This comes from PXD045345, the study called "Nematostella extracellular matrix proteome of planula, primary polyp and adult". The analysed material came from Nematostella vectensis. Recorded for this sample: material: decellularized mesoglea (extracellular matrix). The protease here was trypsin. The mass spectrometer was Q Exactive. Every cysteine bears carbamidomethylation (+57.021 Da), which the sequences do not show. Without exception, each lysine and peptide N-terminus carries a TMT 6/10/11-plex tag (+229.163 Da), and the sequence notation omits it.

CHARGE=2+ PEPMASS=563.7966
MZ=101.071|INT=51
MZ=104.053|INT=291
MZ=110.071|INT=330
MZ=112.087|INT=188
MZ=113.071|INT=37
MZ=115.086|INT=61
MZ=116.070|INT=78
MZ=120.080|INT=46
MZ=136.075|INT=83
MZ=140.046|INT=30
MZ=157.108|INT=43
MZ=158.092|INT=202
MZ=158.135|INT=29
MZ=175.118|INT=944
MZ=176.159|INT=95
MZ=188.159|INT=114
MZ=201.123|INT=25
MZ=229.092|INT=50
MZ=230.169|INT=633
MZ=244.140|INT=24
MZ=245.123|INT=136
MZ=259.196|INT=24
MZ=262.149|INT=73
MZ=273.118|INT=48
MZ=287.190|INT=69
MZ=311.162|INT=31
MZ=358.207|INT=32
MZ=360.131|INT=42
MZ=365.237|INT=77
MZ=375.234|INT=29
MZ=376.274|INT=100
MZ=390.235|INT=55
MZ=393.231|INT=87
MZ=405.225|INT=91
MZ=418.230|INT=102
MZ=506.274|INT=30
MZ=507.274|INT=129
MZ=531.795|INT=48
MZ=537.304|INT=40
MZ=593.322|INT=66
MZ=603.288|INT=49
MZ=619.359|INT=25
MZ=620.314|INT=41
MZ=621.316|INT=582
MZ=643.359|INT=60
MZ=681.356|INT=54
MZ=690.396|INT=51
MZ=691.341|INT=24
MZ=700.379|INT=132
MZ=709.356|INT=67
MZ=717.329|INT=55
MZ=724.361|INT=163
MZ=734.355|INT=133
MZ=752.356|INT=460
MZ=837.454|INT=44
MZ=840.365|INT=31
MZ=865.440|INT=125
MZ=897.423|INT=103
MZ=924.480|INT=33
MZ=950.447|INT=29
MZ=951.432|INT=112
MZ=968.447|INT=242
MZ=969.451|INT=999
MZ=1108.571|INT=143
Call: YNNMISR
Confidence: very high
PTMs: only the fixed ones
Chemical formula: C45[13C]4H80N13[15N]O14S
Calculated monoisotopic mass: 1125.5804 Da
Precursor error: -1.5 ppm
Cleavages seen: 6 of 6
Taxon: Nematostella vectensis
Observed mass: 1125.579 Da
Order taken from the database: none
Assigned peaks:
MZ=101.071|INT=51 (?)
MZ=104.053|INT=291 (immonium M)
MZ=110.071|INT=330 (?)
MZ=112.087|INT=188 (immonium R-NH3)
MZ=113.071|INT=37 (?)
MZ=115.086|INT=61 (?)
MZ=116.070|INT=78 (?)
MZ=120.080|INT=46 (?)
MZ=136.075|INT=83 (immonium Y)
MZ=140.046|INT=30 (?)
MZ=157.108|INT=43 (y1-H2O)
MZ=158.092|INT=202 (y1-NH3)
MZ=158.135|INT=29 (?)
MZ=175.118|INT=944 (y1)
MZ=176.159|INT=95 (?)
MZ=188.159|INT=114 (?)
MZ=201.123|INT=25 (internal IS)
MZ=229.092|INT=50 (internal NN)
MZ=230.169|INT=633 (whole tag)
MZ=244.140|INT=24 (y2-H2O)
MZ=245.123|INT=136 (y2-NH3)
MZ=259.196|INT=24 (?)
MZ=262.149|INT=73 (y2)
MZ=273.118|INT=48 (?)
MZ=287.190|INT=69 (?)
MZ=311.162|INT=31 (?)
MZ=358.207|INT=32 (y3-NH3)
MZ=360.131|INT=42 (internal NNM)
MZ=365.237|INT=77 (a1)
MZ=375.234|INT=29 (y3)
MZ=376.274|INT=100 (?)
MZ=390.235|INT=55 (?)
MZ=393.231|INT=87 (b1)
MZ=405.225|INT=91 (?)
MZ=418.230|INT=102 (?)
MZ=506.274|INT=30 (y4)
MZ=507.274|INT=129 (b2)
MZ=531.795|INT=48 (?)
MZ=537.304|INT=40 (?)
MZ=593.322|INT=66 (a3)
MZ=603.288|INT=49 (y5-NH3)
MZ=619.359|INT=25 (?)
MZ=620.314|INT=41 (y5)
MZ=621.316|INT=582 (b3)
MZ=643.359|INT=60 (?)
MZ=681.356|INT=54 (?)
MZ=690.396|INT=51 (?)
MZ=691.341|INT=24 (?)
MZ=700.379|INT=132 (?)
MZ=709.356|INT=67 (?)
MZ=717.329|INT=55 (y6-NH3)
MZ=724.361|INT=163 (a4)
MZ=734.355|INT=133 (y6)
MZ=752.356|INT=460 (b4)
MZ=837.454|INT=44 (?)
MZ=840.365|INT=31 (?)
MZ=865.440|INT=125 (b5)
MZ=897.423|INT=103 (?)
MZ=924.480|INT=33 (?)
MZ=950.447|INT=29 (?)
MZ=951.432|INT=112 (?)
MZ=968.447|INT=242 (?)
MZ=969.451|INT=999 (?)
MZ=1108.571|INT=143 (?)